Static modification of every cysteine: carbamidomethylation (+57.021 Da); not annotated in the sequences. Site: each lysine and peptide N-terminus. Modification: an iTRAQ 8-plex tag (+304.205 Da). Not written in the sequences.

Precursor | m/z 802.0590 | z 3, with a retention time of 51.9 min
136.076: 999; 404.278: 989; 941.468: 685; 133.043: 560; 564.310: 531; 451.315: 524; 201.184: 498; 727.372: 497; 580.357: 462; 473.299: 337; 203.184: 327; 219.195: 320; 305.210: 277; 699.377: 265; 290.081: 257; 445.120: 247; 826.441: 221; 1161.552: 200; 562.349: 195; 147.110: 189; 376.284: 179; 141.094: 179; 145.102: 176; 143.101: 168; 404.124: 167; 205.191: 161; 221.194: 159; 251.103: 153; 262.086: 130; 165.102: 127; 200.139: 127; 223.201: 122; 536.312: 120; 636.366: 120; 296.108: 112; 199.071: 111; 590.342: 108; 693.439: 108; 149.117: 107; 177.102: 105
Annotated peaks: 451.315 [y_1] | 580.357 [y_2] | 693.439 [y_3] | 404.278 [b_1] | 564.310 [b_2] | 727.372 [b_3] | 826.441 [b_4] | 941.468 [b_5] | 1161.552 [b_7] | 562.349 [y_2-H2O] | 376.284 [a_1] | 536.312 [a_2] | 699.377 [a_3] | 262.086 [internal CE-CO] | 290.081 [internal CE] | 404.124 [internal CEN] | 133.043 [immonium C(cam)] | 136.076 [immonium Y] | 305.210 [intact tag]
Interpretation: VCYVDYGFCENIEK
Confidence in the match: confident
Elemental formula: C93[13C]14H162N24[15N]2O32S2; Calculated mass: 2403.1700 Da; Bond coverage: 9 of 13; Neutral mass: 2403.155 Da; Order taken from the database: Y6-G7, F8-N11

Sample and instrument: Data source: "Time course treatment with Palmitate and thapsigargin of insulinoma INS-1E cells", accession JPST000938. The sample analysed here came from Rattus rattus. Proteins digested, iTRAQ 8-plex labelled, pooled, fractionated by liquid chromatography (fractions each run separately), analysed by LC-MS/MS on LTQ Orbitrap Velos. enzyme=trypsin. The instrument was LTQ Orbitrap Velos, and the fragmentation method was HCD.